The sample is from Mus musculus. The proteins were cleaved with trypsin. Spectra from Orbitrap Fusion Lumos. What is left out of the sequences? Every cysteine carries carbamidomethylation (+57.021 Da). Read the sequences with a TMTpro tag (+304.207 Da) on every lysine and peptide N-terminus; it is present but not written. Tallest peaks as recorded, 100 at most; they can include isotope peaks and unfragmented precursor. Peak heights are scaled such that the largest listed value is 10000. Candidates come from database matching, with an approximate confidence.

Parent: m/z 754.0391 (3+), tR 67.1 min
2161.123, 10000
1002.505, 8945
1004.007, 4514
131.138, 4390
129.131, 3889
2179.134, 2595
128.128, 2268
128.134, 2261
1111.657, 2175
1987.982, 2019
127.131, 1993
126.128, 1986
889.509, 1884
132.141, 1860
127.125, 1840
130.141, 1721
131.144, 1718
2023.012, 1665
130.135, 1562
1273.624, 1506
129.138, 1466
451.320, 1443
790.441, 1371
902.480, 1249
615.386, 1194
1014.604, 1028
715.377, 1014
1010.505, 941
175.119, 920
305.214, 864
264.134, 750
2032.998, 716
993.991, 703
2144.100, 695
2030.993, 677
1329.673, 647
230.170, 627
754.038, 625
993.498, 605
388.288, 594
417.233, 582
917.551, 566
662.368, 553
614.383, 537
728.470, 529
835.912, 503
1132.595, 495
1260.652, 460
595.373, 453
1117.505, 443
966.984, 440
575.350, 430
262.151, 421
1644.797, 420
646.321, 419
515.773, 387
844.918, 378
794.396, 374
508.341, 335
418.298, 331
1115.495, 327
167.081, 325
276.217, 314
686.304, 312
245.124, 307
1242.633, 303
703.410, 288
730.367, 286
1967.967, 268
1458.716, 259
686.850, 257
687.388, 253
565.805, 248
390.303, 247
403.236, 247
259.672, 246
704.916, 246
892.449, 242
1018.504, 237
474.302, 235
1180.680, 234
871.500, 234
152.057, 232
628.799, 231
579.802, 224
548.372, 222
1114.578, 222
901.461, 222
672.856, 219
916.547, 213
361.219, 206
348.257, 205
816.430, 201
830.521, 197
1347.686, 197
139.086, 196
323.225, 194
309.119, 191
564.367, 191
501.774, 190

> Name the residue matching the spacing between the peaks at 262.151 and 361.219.
The match is valine (V): gap 99.068, residue mass 99.068.

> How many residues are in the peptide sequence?
It has 16 residues.

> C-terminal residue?
Residue: arginine (R).

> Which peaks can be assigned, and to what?
131.14 -> reporter ion | 129.13 -> reporter ion | 128.13 -> reporter ion | 128.13 -> reporter ion | 127.13 -> reporter ion | 126.13 -> reporter ion | 889.51 -> y8 | 132.14 -> reporter ion | 127.13 -> reporter ion | 130.14 -> reporter ion | 131.14 -> reporter ion | 130.14 -> reporter ion | 1273.62 -> b8-H3PO4 | 129.14 -> reporter ion | 790.44 -> y7 | 902.48 -> b5-H3PO4 | 175.12 -> y1 | 305.21 -> cleaved tag | 1329.67 -> y12-H3PO4 | 754.04 -> prec+++ | 417.23 -> b4++ | 1132.60 -> y10 | 1260.65 -> y11 | 575.35 -> y5 | 262.15 -> y2 | 1644.80 -> y14-H3PO4 | 515.77 -> b6-H3PO4++ | 844.92 -> b12-H3PO4++ | 794.40 -> b11-H3PO4++ | 686.30 -> b8++ | 245.12 -> y2-NH3 | 1242.63 -> y11-H2O | 703.41 -> y6 | 730.37 -> b10-H3PO4++ | 1458.72 -> y13-H3PO4 | 686.85 -> b9-H3PO4++ | 687.39 -> b3-NH3 | 259.67 -> b2++ | 474.30 -> y4 | 871.50 -> y8-H2O | 579.80 -> b7-H3PO4++ | 1114.58 -> y10-H2O | 901.46 -> b13-H3PO4++ | 361.22 -> y3 | 816.43 -> b4-NH3

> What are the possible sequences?
1. GRWES[Phospho]QQDVSQTLVSR (0.99)

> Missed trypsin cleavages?
1, located after R2.

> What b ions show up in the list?
b2, b4 and b8.